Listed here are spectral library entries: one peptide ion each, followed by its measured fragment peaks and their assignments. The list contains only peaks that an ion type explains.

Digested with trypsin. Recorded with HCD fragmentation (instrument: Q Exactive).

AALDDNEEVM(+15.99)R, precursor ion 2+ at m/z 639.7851
102.0553 139 immonium E
115.0874 295 a2
143.0818 999 b2
175.1196 251 y1
550.2708 181 y4
679.3083 130 y5
793.3523 157 y6
844.3834 187 y7-CH4SO
908.3786 231 y7
959.4112 411 y8-CH4SO
1023.4031 581 y8
1072.4958 145 y9-CH4SO
1136.4858 125 y9
Certainty: 99%

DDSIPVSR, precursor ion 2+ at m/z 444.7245
169.1338 29 int(PV-CO)
173.1287 40 int(SI-CO)
175.1192 51 y1
197.1293 22 int(PV)
201.1230 25 int(SI)
203.0664 92 a2
229.6402 87 y4²⁺
231.0616 219 b2
245.1250 23 y2-NH3
262.1517 21 y2
290.0984 46 a3
300.0833 271 b3-H2O
318.0940 190 b3
361.2202 17 y3
413.1664 18 b4-H2O
440.2640 23 y4-H2O
441.2475 52 y4-NH3
458.2733 999 y4
571.3586 48 y5
658.3896 142 y6
Certainty: 99%

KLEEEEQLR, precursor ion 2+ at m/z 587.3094
101.0715 44 immonium Q
101.1078 92 a1
102.0555 68 immonium E
175.1192 213 y1
224.1765 63 b2-H2O
225.1599 71 b2-NH3
242.1862 90 b2
353.2202 60 b3-H2O
371.2338 61 b3
416.2640 72 y3
545.3059 128 y4
578.7993 255 prec-NH3²⁺
674.3485 198 y5
803.3898 378 y6
914.4216 126 y7-H2O
915.4138 59 y7-NH3
932.4330 999 y7
1045.5175 767 y8
Certainty: 99%